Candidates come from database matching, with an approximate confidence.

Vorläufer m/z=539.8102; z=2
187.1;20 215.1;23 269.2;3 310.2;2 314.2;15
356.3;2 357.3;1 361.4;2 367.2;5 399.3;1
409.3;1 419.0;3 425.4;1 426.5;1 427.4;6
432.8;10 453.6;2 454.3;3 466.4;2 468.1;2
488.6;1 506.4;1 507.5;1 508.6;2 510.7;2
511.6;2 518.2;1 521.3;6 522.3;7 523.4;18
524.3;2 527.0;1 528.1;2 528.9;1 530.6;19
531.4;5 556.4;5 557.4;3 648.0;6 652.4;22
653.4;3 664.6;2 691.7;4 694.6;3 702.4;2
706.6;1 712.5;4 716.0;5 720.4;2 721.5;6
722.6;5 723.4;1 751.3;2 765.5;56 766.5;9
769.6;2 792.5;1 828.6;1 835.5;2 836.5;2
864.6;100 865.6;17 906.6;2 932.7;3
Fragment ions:
187.1: a2
215.1: b2
310.2: y2
314.2: b3
367.2: y3
427.4: b4
432.8: y8^2+
523.4: y5
524.3: y5 isotope
530.6: precursor-18^2+
556.4: b5
652.4: y6
653.4: y6 isotope
694.6: b7-18
712.5: b7
765.5: y7
766.5: y7 isotope
769.6: b8
864.6: y8
865.6: y8 isotope
932.7: b9
Peptide candidates:
1) TLVIEGVGYK: confident
Modifications: none; Elemental formula: C50H83N11O15; Calculated monoisotopic mass: 1077.6070 Da; Precursor mass error: -1.1 ppm; Intensity explained: 77%; Observed mass: 1077.606 Da

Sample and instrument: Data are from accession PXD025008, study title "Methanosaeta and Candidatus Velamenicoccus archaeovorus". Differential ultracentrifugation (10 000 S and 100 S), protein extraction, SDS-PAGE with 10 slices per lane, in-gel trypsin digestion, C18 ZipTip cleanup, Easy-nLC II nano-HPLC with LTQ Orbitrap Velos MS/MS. Experimental condition: run type: fraction series; organism: Methanosaeta and Candidatus Velamenicoccus archaeovorus (enrichment culture); material: cells; medium: methanogenic medium with limonene as carbon source; fraction: gel slice 10. Digestion enzyme: trypsin. Instrument: LTQ Orbitrap Velos, CID. MS2 resolution: low (0.5 m/z tolerance).